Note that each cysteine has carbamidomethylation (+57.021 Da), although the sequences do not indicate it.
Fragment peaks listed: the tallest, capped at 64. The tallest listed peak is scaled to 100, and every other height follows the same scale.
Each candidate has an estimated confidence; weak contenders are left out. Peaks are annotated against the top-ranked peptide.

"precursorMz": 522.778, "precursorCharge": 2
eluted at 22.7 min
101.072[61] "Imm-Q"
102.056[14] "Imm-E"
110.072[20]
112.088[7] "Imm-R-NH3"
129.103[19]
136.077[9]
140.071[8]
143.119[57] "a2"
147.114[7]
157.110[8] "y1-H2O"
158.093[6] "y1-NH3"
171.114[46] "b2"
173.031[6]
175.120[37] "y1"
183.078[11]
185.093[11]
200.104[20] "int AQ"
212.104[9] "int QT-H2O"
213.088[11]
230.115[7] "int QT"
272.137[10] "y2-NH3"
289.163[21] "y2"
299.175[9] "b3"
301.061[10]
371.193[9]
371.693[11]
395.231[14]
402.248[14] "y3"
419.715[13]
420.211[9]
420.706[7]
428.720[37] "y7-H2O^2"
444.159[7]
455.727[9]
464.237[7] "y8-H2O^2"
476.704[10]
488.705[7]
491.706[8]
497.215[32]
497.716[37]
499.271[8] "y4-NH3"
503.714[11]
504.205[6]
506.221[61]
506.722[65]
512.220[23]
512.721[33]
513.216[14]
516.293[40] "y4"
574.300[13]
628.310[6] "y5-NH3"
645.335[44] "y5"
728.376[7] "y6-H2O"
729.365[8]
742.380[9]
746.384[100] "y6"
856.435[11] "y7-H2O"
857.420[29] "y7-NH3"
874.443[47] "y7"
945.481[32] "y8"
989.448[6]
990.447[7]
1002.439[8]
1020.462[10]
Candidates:
* VAQTENLNR [very strong, 99%]
Formula: C42H73N15O16
Calculated monoisotopic mass: 1043.5360 Da
Order not fixed by the main ion series: none

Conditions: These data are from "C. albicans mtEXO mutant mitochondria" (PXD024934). Derived from Candida albicans. Recorded for this sample: material: isolated mitochondria; extract: FASP trypsin digest. The digestion used trypsin. Recorded with HCD fragmentation (instrument: LTQ Orbitrap Elite).